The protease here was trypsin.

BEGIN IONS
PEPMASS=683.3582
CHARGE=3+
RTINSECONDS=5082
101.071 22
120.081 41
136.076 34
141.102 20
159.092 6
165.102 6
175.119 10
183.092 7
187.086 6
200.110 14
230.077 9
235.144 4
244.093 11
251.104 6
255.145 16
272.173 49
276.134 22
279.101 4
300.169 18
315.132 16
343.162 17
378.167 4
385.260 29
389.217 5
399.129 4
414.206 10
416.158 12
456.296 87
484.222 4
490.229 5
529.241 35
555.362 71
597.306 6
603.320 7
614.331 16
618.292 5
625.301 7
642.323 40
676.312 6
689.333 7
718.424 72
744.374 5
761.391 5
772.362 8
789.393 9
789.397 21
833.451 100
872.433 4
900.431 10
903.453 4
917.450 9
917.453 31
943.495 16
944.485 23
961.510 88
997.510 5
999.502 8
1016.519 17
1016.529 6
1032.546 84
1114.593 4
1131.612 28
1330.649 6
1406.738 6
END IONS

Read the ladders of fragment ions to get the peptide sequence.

Neutral precursor mass: 2047.053 Da, from m/z 683.3582 at charge 3+.

y ions read from the C-terminal end; the starting point is water plus a proton (19.018):
y1 175.119: +156.101 = R
y2 272.173: +97.054 = P
y3 385.260: +113.087 = L/I
y4 456.296: +71.036 = A
y5 555.362: +99.066 = V
y6 718.424: +163.062 = Y
y7 833.451: +115.027 = D
y8 961.510: +128.059 = Q
y9 1032.546: +71.036 = A
y10 1131.612: +99.066 = V
y12 1406.738: +275.126 = possibly F + Q, or K + M(+15.99) (order not shown)
MH+ minus the last y ion: 641.32 = an unread stretch

b series, read from the N-terminus, starting from a proton (1.007):
b2 300.169: +299.162 = possibly L/I + W (order not shown)
b4 529.241: +229.072 = possibly D + N (order not shown)
b5 642.323: +113.082 = L/I
b6 789.393: +147.070 = F
b7 917.450: +128.057 = Q
b8 1016.519: +99.069 = V
b ion 1330.649: +314.130 = possibly Q + W (order not shown)

That gives [299.162][229.072]LFQVAQDYVALPR; these steps do not settle the rest. L is written for L/I.

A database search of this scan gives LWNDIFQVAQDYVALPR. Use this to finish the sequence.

LW weighs 299.163, for the gap of 299.162.
ND weighs 229.070, for the gap of 229.072.
Its calculated mass is 2047.053 Da, and the precursor gives 2047.053.

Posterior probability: 99%
Peaks accounted for: 833.451 = y7, 961.510 = y8, 456.296 = y4, 1032.546 = y9, 718.424 = y6, 555.362 = y5, 272.173 = y2, 120.081 = imm. F, 642.323 = b5, 529.241 = b4, 136.076 = imm. Y, 385.260 = y3, 1131.612 = y10, 944.485 = y8-NH3, 276.134 = int FQ, 101.071 = imm. Q, 300.169 = b2, 1016.519 = b8, 343.162 = int NDI, 255.145 = y2-NH3, 315.132 = int AQD, 943.495 = y8-H2O, 614.331 = a5, 416.158 = int WND, 244.093 = int QD, 175.119 = y1, 900.431 = b7-NH3, 789.393 = b6, 230.077 = int ND, 917.450 = b7, 772.362 = b6-NH3, 999.502 = b8-NH3, 625.301 = b5-NH3, 159.092 = imm. W, 1406.738 = y12, 1330.649 = b11, 389.217 = int IFQ, 490.229 = int NDIF, 1114.593 = y10-NH3, 378.167 = int DYV